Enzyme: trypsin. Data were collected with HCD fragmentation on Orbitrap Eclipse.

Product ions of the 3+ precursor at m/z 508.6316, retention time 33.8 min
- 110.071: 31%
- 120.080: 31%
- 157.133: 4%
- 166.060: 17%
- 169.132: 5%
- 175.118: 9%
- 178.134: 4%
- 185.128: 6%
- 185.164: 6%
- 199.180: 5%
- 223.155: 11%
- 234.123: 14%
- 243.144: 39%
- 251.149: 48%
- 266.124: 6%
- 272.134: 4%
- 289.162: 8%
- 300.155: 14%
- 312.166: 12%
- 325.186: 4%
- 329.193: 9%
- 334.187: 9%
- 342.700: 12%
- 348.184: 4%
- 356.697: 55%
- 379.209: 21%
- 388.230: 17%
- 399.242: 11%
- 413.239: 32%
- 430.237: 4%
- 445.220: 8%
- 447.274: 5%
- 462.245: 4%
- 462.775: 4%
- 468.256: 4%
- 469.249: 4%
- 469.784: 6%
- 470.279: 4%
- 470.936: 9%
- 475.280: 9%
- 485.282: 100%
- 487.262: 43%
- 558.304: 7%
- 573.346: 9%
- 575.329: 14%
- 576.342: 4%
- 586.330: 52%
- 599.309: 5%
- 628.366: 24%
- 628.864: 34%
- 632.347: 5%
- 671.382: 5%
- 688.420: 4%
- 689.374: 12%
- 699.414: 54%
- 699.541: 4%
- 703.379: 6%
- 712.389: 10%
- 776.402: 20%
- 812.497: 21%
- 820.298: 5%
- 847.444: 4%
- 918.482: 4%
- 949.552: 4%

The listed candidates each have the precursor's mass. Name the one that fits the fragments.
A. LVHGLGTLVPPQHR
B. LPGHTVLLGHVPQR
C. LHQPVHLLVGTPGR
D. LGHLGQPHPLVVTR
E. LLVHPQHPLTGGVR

C - LHQPVHLLVGTPGR.

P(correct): 99%
Explained peaks:
175.118,y1 +R
329.193,y3 +PG
430.237,y4 +T
487.262,y5 +G
586.330,y6 +V
699.414,y7 +L
812.497,y8 +L
949.552,y9 +H
475.280,y9++
573.346,y11++ +PV
470.936,y13+++ +HQ
251.149,b2 +LH
379.209,b3 +Q
575.329,b5 +PV
712.389,b6 +H
356.697,b6++
413.239,b7++ +L
469.784,b8++ +L
312.166,y3-NH3
469.249,y5-H2O
628.366,y12-H2O++
628.864,y12-NH3++
558.304,b5-NH3
348.184,b6-NH3++
223.155,a2
266.124,int. HQ
325.186,int. QPV
334.187,int. PVH
447.274,int. PVHL
462.245,int. HQPV
110.071,immonium H